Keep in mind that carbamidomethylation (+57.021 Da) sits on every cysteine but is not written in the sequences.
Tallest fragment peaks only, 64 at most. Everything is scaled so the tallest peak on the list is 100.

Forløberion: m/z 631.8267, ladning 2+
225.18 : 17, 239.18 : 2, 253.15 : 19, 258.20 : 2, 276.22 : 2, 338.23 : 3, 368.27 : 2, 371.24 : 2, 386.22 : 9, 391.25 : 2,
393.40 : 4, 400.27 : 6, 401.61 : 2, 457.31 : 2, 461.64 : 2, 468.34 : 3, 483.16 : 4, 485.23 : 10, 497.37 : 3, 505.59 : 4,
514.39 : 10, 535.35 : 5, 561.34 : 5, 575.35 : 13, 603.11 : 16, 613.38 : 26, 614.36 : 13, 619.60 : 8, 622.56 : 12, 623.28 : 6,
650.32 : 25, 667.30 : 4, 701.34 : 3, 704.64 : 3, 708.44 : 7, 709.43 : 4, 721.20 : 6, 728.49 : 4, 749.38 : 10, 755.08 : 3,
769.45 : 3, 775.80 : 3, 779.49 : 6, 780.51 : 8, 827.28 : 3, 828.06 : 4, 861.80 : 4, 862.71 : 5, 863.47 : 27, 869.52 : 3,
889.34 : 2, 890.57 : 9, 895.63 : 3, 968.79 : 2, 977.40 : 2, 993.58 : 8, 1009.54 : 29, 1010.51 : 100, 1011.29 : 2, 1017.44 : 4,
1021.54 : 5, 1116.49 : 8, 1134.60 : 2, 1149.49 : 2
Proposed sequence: no reliable match

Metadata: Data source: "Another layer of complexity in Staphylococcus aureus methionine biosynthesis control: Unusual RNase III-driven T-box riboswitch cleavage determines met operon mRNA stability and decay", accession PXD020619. This one is from Staphylococcus aureus subsp. aureus str. Newman. Recorded for this sample: strain: Newman; material: cells; medium: chemically defined medium without methionine; treatment: methionine addition after methionine deprivation; dose: 10 mM methionine. Enzymatic digestion was performed using trypsin. Low-resolution MS/MS; allow 0.5 m/z on fragment masses.